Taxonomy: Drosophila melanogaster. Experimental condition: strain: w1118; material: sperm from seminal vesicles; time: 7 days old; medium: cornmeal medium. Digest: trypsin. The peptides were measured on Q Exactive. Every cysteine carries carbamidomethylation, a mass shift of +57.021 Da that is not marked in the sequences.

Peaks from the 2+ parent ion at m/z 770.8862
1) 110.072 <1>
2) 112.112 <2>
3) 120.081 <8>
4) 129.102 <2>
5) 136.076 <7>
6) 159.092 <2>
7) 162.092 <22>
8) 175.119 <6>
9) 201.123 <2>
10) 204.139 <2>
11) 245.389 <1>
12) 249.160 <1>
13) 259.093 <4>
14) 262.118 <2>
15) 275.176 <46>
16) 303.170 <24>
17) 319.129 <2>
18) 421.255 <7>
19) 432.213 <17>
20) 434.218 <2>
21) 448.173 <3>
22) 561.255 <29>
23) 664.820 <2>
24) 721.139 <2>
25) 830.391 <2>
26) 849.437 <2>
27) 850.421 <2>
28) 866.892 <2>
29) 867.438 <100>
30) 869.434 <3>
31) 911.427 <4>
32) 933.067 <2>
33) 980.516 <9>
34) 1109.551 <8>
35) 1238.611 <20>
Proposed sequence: (+26)-IYEEIPSFDFVR (highly likely)
Intensity explained: 84%; Backbone bonds with an ion: 6 of 11; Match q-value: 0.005; Source protein: Male fertility factor kl3 (kl-3, A8Y5B7); Protein positions: 2859-2870; Taxon: Drosophila melanogaster; Observed mass: 1539.758 Da; Residues the ladder does not order: I1-Y2, P6-D9, F10-V11
Fragment ions:
mz,ion
175.119,y1
421.255,y3
867.438,y7
434.218,y7++
980.516,y8
1109.551,y9
1238.611,y10
303.170,b2
432.213,b3
561.255,b4
849.437,y7-H2O
850.421,y7-NH3
112.112,a1
275.176,a2
259.093,EE internal
120.081,Imm-F
136.076,Imm-Y